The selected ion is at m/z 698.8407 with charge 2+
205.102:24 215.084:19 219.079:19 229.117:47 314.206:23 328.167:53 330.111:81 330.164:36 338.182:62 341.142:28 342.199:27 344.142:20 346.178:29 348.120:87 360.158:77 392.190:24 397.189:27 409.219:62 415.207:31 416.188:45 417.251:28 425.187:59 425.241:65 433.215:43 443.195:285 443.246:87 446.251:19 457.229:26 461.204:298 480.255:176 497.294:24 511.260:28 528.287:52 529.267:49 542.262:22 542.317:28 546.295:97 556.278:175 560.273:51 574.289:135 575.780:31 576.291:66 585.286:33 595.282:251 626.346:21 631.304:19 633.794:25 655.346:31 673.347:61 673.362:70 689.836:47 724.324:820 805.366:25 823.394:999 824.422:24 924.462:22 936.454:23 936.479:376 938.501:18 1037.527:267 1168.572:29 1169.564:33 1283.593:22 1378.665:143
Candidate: LDMTLVEDAAYR - 99%
PTMs: none
Molecular formula: C60H97N15O21S
Share of listed intensity explained: 81%
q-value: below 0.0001
Protein's organism: Caulobacter vibrioides
Labelled peaks: 338.18 y2, 409.22 y3, 480.26 y4, 595.28 y5, 724.32 y6, 823.39 y7, 936.48 y8, 1037.53 y9, 1168.57 y10, 1283.59 y11, 229.12 b2, 360.16 b3, 461.20 b4, 574.29 b5, 673.36 b6, 392.19 y3-NH3, 575.78 y10-H2O^2, 633.79 y11-NH3^2, 443.20 b4-H2O, 556.28 b5-H2O, 655.35 b6-H2O, 433.22 a4, 546.30 a5, 689.84 precursor-H2O^2, 314.21 internal TLV, 328.17 internal MTL-H2O, 330.11 internal DMT-H2O, 342.20 internal LVE, 344.14 internal VED, 346.18 internal MTL, 348.12 internal DMT, 443.25 internal TLVE, 457.23 internal LVED

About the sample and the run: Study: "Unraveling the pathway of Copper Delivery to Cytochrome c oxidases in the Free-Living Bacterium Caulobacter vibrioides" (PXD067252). The sample material stems from Caulobacter vibrioides NA1000. Washed cell pellets lysed by pressure disruption with 0.01% SDS; FASP with DTT/iodoacetamide and overnight trypsin digestion; nanoElute C18 25 cm nano-LC coupled to timsTOF Pro, DDA-PASEF, Mascot search. Sample details: strain: NA1000; material: whole cells. The proteins were cleaved with trypsin. Mass spectrometer: timsTOF Pro.